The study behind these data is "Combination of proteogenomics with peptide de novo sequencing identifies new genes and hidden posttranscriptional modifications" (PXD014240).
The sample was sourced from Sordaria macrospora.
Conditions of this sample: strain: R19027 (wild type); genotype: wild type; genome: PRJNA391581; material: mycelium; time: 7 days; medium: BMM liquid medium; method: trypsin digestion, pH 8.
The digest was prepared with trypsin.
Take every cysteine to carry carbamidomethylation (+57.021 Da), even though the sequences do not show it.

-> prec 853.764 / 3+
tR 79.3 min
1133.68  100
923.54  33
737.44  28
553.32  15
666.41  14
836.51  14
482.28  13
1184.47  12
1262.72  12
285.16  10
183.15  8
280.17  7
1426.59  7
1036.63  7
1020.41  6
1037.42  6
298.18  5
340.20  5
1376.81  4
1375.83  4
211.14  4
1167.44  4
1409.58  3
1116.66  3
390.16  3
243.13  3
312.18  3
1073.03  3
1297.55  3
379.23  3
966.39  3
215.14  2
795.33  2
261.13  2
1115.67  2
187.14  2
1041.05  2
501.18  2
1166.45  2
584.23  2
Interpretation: IGNMSYENGAM[Oxidation]LEPLSVALAGLHR
Posterior probability: 95%
Theoretical neutral mass: 2558.2621 Da
Cleavages seen: 15 of 23
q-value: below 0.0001
Source protein: L-arabinitol 4-dehydrogenase (SMACR_01326, A0A8S8ZWD2)
Protein's organism: Sordaria macrospora
Observed mass: 2558.270 Da
Order not shown by the fragments: I1-N3, M4-E7, N8-G9, G21-L22, H23-R24
Interpreted peaks:
1133.68: y11
923.54: y9
737.44: y7
553.32: y5
666.41: y6
836.51: y8
482.28: y4
1184.47: b11
1262.72: y12
285.16: b3
183.15: int. PL-CO
280.17: int. PLS-H2O
1426.59: b13
1036.63: y10
1020.41: b10-NH3
1037.42: b10
298.18: int. PLS
211.14: int. PL
1167.44: b11-NH3
1409.58: b13-NH3
1116.66: y11-NH3
243.13: int. LE
312.18: y2
1297.55: b12
966.39: b9
215.14: int. LE-CO
795.33: b7
261.13: int. M[Oxidation]L
1115.67: y11-H2O
1166.45: b11-H2O